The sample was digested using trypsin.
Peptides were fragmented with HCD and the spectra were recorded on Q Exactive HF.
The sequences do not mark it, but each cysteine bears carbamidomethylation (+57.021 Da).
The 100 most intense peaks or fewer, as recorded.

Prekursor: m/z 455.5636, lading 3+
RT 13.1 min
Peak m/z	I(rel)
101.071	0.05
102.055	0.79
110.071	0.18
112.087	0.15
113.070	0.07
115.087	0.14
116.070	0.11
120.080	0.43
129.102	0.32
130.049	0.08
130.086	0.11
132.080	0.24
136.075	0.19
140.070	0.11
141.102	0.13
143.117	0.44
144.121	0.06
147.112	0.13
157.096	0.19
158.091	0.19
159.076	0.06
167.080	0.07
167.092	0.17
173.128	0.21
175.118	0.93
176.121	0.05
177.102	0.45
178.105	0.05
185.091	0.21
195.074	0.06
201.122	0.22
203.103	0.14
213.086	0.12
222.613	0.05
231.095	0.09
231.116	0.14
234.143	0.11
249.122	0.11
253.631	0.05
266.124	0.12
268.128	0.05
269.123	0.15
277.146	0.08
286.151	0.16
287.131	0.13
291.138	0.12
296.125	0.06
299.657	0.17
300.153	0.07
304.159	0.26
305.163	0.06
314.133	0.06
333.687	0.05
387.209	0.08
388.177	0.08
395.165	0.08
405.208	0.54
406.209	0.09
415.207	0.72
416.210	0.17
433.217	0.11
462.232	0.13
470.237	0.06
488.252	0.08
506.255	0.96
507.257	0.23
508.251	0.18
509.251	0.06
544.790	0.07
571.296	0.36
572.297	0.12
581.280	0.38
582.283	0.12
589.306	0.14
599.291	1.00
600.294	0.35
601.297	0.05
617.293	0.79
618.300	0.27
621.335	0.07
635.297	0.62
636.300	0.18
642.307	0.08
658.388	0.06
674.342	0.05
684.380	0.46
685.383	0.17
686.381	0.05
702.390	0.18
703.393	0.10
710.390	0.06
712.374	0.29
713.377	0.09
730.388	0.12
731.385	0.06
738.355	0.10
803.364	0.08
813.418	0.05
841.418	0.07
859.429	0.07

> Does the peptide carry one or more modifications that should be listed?
None to report.

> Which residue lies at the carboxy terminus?
Arginine [R].

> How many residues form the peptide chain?
Peptide length = 11 residues.

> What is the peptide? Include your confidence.
EFRPSIETTER (secure, 99%)

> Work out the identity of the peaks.
102.055: a1 | 112.087: imm R-NH3 | 120.080: imm F | 157.096: int PS-CO | 158.091: y1-NH3 | 167.080: int PS-H2O | 173.128: int SI-CO | 175.118: y1 | 176.121: y1 M+1 | 185.091: int PS | 201.122: int SI | 203.103: int TT | 213.086: int ET-H2O | 231.095: int ET | 249.122: a2 | 253.631: y4++ | 286.151: y2-H2O | 287.131: y2-NH3 | 300.153: b5-H2O++ | 304.159: y2 | 305.163: y2 M+1 | 388.177: y3-NH3 | 405.208: y3 | 406.209: y3 M+1 | 415.207: b3-H2O | 416.210: b3-H2O M+1 | 433.217: b3 | 506.255: y4 | 507.257: y4 M+1 | 544.790: y9++ | 599.291: b5-H2O | 600.294: b5-H2O M+1 | 601.297: b5-H2O M+2 | 635.297: y5 | 636.300: y5 M+1 | 702.390: a6 | 703.393: a6 M+1 | 712.374: b6-H2O | 713.377: b6-H2O M+1 | 730.388: b6 | 731.385: b6 M+1 | 841.418: b7-H2O | 859.429: b7